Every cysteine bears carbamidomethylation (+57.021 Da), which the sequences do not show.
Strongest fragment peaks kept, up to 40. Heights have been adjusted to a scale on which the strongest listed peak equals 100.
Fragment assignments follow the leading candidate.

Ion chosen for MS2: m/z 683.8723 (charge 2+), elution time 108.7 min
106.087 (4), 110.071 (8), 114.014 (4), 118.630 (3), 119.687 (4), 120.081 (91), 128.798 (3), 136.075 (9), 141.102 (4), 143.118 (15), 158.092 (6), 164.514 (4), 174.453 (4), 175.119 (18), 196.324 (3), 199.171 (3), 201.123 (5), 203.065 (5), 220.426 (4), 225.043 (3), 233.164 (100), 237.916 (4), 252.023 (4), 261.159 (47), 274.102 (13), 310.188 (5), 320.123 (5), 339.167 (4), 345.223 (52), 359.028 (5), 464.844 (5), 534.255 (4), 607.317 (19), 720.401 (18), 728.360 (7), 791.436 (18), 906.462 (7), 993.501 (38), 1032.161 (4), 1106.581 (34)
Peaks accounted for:
233.164 a2
120.081 immonium F
345.223 y3
261.159 b2
993.501 y9
1106.581 y10
607.317 y5
791.436 y7
175.119 y1
720.401 y6
274.102 internal-SDA
906.462 y8
158.092 y1-NH3
320.123 internal-FDG
203.065 internal-SD
201.123 internal-LS
Match: IFLSDAIFDGIR
Conf.: secure
Other candidates: none
Calculated monoisotopic mass: 1365.7293 Da
Precursor error: +0.6 ppm
Share of listed intensity explained: 80%
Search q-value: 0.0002
From protein: Sterol carrier protein 2 (bma-daf-22, A0A0J9XQZ5)
Protein positions: 422-433
Protein's organism: Brugia malayi

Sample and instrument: Origin (species): Brugia malayi. Worm lysis in SDS/DTT, FASP trypsin digestion, optional Fbs1-GYR N-glycopeptide enrichment, PNGase F deglycosylation in 18O water; nanoLC C18 (Aurora 25 cm) 180 min gradient, Q Exactive, top-10 stepped-energy HCD, technical triplicates. Experimental condition: material: whole worms; time: adult female; treatment: PNGase F deglycosylation in 18O water; extract: total tryptic peptides (no enrichment). The enzyme used for digestion was trypsin. Instrument = Q Exactive; fragmentation = HCD.